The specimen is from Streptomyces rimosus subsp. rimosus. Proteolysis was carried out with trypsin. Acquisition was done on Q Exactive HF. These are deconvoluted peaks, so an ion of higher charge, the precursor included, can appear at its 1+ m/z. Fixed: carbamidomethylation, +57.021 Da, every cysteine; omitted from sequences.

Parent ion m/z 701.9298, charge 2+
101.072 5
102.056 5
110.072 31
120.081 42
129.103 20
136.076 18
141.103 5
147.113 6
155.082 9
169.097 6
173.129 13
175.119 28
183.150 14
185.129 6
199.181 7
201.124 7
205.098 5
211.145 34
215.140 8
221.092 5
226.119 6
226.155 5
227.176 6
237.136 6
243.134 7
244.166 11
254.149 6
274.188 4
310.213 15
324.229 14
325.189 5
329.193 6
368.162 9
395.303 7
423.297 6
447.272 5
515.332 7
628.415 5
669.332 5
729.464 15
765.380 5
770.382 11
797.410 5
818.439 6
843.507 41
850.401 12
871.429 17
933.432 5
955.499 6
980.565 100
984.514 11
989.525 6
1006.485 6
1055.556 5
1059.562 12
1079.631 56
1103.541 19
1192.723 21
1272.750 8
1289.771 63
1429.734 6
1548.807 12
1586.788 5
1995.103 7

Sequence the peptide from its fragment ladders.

Precursor neutral mass is 1401.845 Da (m/z 701.9298, charge state 2+).

The y series is read from the C-terminus and starts from water plus a proton (19.018):
y1 175.119: +156.101 = R
y2 274.188: +99.069 = V
y 515.332: +241.144 = a gap that may be L/I + Q (this step gives no order)
y 628.415: +113.083 = L/I
y 729.464: +101.049 = T
y 843.507: +114.043 = N
y 980.565: +137.058 = H
y 1079.631: +99.066 = V
y 1192.723: +113.092 = L/I
y 1289.771: +97.048 = P
Taking the last y ion from MH+ leaves 113.08 = L/I

b series, read from the N-terminus, starting from a proton (1.007):
b2 211.145: +210.138 = a gap that may be L/I + P (this step gives no order)
b3 324.229: +113.084 = L/I
b4 423.297: +99.068 = V

These steps get as far as LPLVHNTL[241.144 Da]VR, leaving the gaps open. Any L could be I.

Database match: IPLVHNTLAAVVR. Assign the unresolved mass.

The gap of 241.144 is AAV, calculated 241.143.
Peptide mass: 1401.846 Da (calculated).

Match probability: 99%
Peak labels: {"y1": 175.119, "y2": 274.188, "y5": 515.332, "y6": 628.415, "y7": 729.464, "y8": 843.507, "y9": 980.565, "y10": 1079.631, "y11": 1192.723, "y12": 1289.771, "b2": 211.145, "b3": 324.229, "b4": 423.297, "y12-NH3": 1272.750, "b6-NH3^2": 329.193, "a2": 183.150, "a4": 395.303, "internal LA": 185.129, "internal TL": 215.140, "internal VH": 237.136, "internal PLV": 310.213, "internal PLVH": 447.272, "Imm-H": 110.072}